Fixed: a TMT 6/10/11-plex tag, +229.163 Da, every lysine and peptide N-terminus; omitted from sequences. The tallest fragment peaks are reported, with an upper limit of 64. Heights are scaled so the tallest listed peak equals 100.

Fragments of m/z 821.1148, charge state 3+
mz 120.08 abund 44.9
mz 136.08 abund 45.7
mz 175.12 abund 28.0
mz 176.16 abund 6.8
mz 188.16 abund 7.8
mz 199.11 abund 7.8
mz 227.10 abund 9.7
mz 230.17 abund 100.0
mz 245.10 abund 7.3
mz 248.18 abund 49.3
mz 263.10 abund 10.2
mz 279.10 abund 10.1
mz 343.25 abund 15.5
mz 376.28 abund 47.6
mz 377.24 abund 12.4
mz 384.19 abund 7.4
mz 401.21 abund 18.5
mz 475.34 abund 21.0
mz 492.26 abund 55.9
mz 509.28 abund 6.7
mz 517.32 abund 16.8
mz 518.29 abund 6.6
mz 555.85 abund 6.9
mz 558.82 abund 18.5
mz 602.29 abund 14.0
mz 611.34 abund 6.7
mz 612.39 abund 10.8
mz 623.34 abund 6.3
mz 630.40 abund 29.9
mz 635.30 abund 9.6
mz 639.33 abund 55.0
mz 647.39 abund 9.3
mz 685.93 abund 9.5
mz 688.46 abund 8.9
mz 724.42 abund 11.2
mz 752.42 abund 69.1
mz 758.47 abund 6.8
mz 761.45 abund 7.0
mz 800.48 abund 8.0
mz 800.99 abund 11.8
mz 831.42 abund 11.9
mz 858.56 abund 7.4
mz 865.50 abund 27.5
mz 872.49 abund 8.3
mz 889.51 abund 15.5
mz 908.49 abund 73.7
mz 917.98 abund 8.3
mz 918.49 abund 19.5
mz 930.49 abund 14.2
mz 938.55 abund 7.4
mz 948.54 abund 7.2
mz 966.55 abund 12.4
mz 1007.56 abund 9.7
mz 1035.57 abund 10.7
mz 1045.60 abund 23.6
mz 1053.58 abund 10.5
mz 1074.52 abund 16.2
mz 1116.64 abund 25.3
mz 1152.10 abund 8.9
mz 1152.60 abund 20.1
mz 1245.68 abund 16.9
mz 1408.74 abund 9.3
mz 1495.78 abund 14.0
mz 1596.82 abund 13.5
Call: FDFILTSYEAGVMKPER
Reliability: 0.99
Intensity explained: 58%
Bond coverage: 14 of 16
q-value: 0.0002
Residues whose order the peaks leave open: G11-V12, P15-E16
What each peak is: 230.17 = intact tag; 752.42 = b4; 492.26 = b2; 639.33 = b3; 136.08 = imm(Y); 120.08 = imm(F); 175.12 = y1; 865.50 = b5; 1116.64 = y8; 1045.60 = y7; 401.21 = y3; 558.82 = y8^2+; 1245.68 = y9; 889.51 = y5; 1495.78 = y11; 1596.82 = y12; 377.24 = b1; 966.55 = b6; 724.42 = a4; 1035.57 = b7-H2O; 1053.58 = b7; 263.10 = int DF; 227.10 = int PE; 1408.74 = y10; 872.49 = y5-NH3; 199.11 = int PE-CO; 938.55 = a6; 384.19 = y3-NH3; 948.54 = b6-H2O; 758.47 = y4; 611.34 = a3; 623.34 = y9^2+

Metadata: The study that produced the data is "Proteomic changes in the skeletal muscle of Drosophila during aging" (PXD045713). The sample derives from Drosophila melanogaster. Sample conditions: run type: fraction series; strain: w1118; material: thorax (skeletal muscle), male; mixed conditions: age 1 week and 8 weeks; fraction: 8. Peptides were produced with trypsin as the protease. MS instrument: Orbitrap Fusion | fragmentation: HCD.